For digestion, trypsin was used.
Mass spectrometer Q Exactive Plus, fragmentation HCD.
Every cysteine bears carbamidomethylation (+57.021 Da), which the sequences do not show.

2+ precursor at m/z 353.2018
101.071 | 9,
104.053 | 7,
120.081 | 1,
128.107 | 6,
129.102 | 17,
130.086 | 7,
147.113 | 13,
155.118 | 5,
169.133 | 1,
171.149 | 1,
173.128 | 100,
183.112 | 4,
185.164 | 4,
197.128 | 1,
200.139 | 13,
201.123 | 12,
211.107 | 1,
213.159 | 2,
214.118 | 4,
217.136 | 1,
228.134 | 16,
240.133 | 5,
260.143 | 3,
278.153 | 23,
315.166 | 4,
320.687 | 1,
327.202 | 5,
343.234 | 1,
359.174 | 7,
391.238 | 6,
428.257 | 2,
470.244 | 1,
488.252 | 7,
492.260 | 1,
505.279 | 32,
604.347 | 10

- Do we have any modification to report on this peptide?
  The answer is no.

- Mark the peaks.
  147.113 (y1 +K), 278.153 (y2 +M), 391.238 (y3 +L), 505.279 (y5 +GG), 604.347 (y6 +V), 201.123 (b2 +TV), 315.166 (b4 +GG), 129.102 (y1-H2O), 130.086 (y1-NH3), 260.143 (y2-H2O), 488.252 (y5-NH3), 183.112 (b2-H2O), 240.133 (b3-H2O), 173.128 (a2), 214.118 (VGG internal), 228.134 (GGL internal), 327.202 (VGGL internal), 359.174 (GGLM internal), 104.053 (imm. M)

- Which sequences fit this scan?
  TVGGLMK, secure, 98%

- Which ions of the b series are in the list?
  b2 and b4.

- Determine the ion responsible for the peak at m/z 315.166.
  At m/z 315.166: b4, corresponding to the first 4 residues (TVGG), charge 1+.

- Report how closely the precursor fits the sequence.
  A theoretical m/z of 353.2018 puts the error at -0.1 ppm.